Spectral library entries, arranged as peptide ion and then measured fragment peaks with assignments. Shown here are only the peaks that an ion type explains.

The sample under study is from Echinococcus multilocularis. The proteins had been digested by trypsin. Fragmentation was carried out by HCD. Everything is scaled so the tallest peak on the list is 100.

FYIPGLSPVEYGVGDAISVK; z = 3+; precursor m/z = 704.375
147.113 24 y1
155.082 24 int PG
157.097 10 int GV
169.134 21 int PV-CO
173.129 7 int LS-CO
183.113 5 int LS-H2O
185.092 8 int SP
185.128 5 int AI
197.128 12 int PV
201.123 11 int LS
221.093 7 int YG
229.119 5 int VE
244.093 7 int GDA
246.181 9 y2
258.144 6 int GLS
268.165 20 int IPG
283.144 100 a2
311.139 85 b2
326.171 15 int PVE
333.214 33 y3
355.198 27 int PGLS
413.203 8 int SPVE
424.221 7 b3
446.299 9 y4
452.247 5 int PGLSP
517.337 17 y5
551.323 10 int PGLSPV
578.295 8 b5
632.366 10 y6
689.383 65 y7
760.404 6 b7-H2O
778.413 8 b7
788.452 15 y8
845.479 39 y9
1008.535 24 y10
1119.561 5 y11-H2O
1137.576 14 y11
1236.637 5 y12
1333.698 10 y13
Confidence: 99%